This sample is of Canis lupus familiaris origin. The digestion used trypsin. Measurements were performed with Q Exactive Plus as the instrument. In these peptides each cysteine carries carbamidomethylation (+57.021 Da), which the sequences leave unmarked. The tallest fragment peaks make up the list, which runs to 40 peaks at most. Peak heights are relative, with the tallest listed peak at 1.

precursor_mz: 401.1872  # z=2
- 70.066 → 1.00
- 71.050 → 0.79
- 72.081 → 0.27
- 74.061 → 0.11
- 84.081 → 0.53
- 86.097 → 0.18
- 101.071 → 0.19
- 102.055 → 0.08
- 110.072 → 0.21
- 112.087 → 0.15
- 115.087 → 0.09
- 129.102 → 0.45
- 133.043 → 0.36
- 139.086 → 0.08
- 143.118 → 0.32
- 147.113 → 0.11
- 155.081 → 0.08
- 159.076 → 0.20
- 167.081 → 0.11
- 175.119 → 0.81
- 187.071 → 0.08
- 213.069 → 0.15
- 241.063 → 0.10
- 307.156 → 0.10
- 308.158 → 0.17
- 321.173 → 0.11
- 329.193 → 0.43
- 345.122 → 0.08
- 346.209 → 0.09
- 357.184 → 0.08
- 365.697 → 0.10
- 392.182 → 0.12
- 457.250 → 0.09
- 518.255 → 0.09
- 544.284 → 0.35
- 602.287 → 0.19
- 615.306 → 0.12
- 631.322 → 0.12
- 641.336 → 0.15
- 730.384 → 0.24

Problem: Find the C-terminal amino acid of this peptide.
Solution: R, arginine.

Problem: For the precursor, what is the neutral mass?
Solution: Using (m/z − 1.00728) × 2, the mass is 800.360 Da.

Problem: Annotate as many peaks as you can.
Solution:
y1 +R: 175.119
y3 +PG: 329.193
y4 +Q: 457.250
y5 +S: 544.284
y6 +P: 641.336
y6++: 321.173
b3 +CPS: 345.122
a1: 133.043
precursor-H2O++: 392.182
P immonium: 70.066
Q immonium: 101.071
R-NH3 immonium: 112.087

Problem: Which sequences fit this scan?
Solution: CPSQPGR
Estimated probability: 95%

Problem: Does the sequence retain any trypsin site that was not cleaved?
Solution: None present.

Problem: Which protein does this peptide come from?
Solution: Procollagen C-endopeptidase enhancer (PCOLCE, A0A8C0YXT5), residues 471 to 477 (not unique: other genes encoding it, 1).

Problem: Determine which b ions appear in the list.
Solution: b3.